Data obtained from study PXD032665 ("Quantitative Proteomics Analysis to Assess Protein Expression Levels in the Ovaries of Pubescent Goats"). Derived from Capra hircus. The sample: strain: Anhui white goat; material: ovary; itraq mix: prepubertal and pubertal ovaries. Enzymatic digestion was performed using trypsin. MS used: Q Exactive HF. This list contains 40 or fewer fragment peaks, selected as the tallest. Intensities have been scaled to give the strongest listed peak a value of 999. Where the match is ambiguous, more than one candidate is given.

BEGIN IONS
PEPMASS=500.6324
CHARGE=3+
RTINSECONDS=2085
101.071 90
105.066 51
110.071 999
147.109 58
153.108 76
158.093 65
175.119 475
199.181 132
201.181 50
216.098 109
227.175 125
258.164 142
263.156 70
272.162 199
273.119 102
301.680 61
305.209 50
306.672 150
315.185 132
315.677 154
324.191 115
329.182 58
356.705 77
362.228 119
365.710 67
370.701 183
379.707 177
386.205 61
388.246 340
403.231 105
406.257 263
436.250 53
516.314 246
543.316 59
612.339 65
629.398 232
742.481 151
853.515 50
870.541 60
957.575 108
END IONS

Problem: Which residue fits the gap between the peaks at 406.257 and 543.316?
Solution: The peaks are 137.059 apart, matching histidine (H) with residue mass 137.059.

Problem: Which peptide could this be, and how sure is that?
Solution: [iTRAQ8plex]-THSQLIIIDR (0.99)

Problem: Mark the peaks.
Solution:
immonium Q: 101.071
immonium H: 110.071
y1-NH3: 158.093
y1: 175.119
int. LI-CO: 199.181
int. SQ: 216.098
int. LI: 227.175
b2-H2O^2+: 263.156
b2^2+: 272.162
y2-NH3: 273.119
b3-H2O^2+: 306.672
b3^2+: 315.677
int. SQL: 329.182
b4-H2O^2+: 370.701
b4^2+: 379.707
y3-NH3: 386.205
y3: 403.231
b1: 406.257
b5^2+: 436.250
y4: 516.314
b2: 543.316
b3-H2O: 612.339
y5: 629.398
y6: 742.481
y7-NH3: 853.515
y7: 870.541
y8: 957.575

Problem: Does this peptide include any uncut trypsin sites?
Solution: No, none.

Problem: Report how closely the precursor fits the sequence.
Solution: Calculated m/z: 500.6331; error: -1.4 ppm.

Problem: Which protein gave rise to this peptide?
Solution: Syntaxin binding protein 3 (STXBP3, A0A452EAT9), residues 232 to 241.